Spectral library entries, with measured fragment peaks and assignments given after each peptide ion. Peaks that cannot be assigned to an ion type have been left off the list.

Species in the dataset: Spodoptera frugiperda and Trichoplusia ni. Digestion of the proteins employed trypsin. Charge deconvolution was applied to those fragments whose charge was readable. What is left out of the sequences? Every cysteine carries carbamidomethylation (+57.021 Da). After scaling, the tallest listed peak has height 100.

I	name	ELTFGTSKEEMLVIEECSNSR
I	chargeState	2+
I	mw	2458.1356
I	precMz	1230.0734
344.18	14 [b3]
623.26	43 [y5]
752.31	23 [y6]
881.34	27 [y7]
994.42	100 [y8]
1093.49	65 [y9]
1206.58	89 [y10]
1221.05	19 [precursor-H2O^2]
1221.58	80 [precursor-NH3^2]
1337.63	71 [y11]
1466.67	92 [y12]
1595.72	70 [y13]
1810.83	48 [y15]
$$$$
Certainty: 99%